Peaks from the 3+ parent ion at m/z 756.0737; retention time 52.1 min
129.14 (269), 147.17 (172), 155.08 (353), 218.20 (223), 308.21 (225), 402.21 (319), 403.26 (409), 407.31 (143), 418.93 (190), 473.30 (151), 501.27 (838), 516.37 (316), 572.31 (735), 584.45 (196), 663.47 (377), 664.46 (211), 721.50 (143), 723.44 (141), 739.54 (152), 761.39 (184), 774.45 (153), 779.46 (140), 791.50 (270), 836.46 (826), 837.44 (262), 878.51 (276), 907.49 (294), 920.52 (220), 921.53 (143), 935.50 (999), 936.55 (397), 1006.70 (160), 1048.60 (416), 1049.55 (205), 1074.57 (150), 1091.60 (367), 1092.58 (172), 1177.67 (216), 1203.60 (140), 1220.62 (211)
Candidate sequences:
1. GIHVVIDDKDYEGLQPLGVAK	0.90
Elemental formula: C102H164N26O32 | Bonds covered: 7 of 20 | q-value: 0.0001 | Protein: Electron transfer flavoprotein subunit beta (A0A913XH80) | Organism: Exaiptasia diaphana | Neutral mass: 2265.199 Da
Explained peaks: 129.14 [y1-H2O]; 147.17 [y1]; 155.08 [b3^2]; 218.20 [y2]; 308.21 [b3]; 407.31 [b4]; 584.45 [y6]; 721.50 [b13^2]; 1048.60 [y19^2]; 1074.57 [b10-H2O]

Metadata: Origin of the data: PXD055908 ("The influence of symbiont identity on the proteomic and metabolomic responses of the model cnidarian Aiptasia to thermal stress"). Organism(s): Exaiptasia diaphana. Experimental condition: material: host tissue fraction (symbionts removed). The digestion used trypsin. Which instrument and fragmentation? Orbitrap Fusion Lumos and HCD. MS2 resolution: low (0.5 m/z tolerance).